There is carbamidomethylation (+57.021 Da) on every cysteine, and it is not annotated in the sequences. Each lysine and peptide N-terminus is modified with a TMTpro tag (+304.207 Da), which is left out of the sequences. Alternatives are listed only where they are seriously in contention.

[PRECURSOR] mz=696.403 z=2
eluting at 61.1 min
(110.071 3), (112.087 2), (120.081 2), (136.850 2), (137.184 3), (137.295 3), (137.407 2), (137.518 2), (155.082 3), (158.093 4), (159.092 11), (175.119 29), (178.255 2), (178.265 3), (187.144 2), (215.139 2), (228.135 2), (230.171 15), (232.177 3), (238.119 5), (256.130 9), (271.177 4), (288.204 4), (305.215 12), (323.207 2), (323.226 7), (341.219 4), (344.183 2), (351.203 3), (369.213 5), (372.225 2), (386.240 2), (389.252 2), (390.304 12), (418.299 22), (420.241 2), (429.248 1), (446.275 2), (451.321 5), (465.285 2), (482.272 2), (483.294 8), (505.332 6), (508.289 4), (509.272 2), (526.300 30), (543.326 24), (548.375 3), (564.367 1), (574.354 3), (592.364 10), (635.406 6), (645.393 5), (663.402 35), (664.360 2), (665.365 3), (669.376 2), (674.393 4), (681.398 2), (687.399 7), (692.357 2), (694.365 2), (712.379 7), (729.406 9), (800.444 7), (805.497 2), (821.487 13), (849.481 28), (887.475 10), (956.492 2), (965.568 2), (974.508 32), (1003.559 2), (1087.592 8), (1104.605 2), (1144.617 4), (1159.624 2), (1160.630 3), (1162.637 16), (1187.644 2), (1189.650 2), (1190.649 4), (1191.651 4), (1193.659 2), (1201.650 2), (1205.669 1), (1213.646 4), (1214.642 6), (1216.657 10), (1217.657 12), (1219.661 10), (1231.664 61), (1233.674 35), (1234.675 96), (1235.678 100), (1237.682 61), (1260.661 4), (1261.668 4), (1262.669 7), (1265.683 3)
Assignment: LSSAWPGTLR, 0.99
PTMs: only the fixed ones | Calculated monoisotopic mass: 1390.7893 Da | Explained intensity: 39% | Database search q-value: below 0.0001 | Source protein: Heat shock protein beta-8 (Hspb8, Q9JK92) | Residues: 56-65 | Species: Mus musculus | Order not shown by the fragments: none
Fragment ions:
- Imm-R-NH3, 112.087
- y1-NH3, 158.093
- Imm-W, 159.092
- y1, 175.119
- PGT-H2O internal, 238.119
- PGT internal, 256.130
- y2-NH3, 271.177
- y2, 288.204
- whole tag, 305.215
- PGTL internal, 369.213
- y3-NH3, 372.225
- y3, 389.252
- a1, 390.304
- b1, 418.299
- y4-NH3, 429.248
- y4, 446.275
- b2, 505.332
- y5-NH3, 526.300
- y5, 543.326
- a3, 564.367
- b3-H2O, 574.354
- b3, 592.364
- a4, 635.406
- b4-H2O, 645.393
- b4, 663.402
- p-H2O^2, 687.399
- y6-NH3, 712.379
- y6, 729.406
- y7, 800.444
- a5, 821.487
- b5, 849.481
- y8, 887.475
- y9-H2O, 956.492
- y9, 974.508
- b7, 1003.559
- b8, 1104.605

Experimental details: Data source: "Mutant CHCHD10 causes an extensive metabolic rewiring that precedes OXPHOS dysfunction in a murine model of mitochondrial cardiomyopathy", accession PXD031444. The sample was obtained from Mus musculus. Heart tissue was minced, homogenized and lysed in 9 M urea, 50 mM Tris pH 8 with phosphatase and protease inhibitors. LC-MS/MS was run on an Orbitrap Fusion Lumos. Experimental condition: material: heart. Proteolysis: trypsin. Recorded with HCD fragmentation (instrument: Orbitrap Fusion Lumos).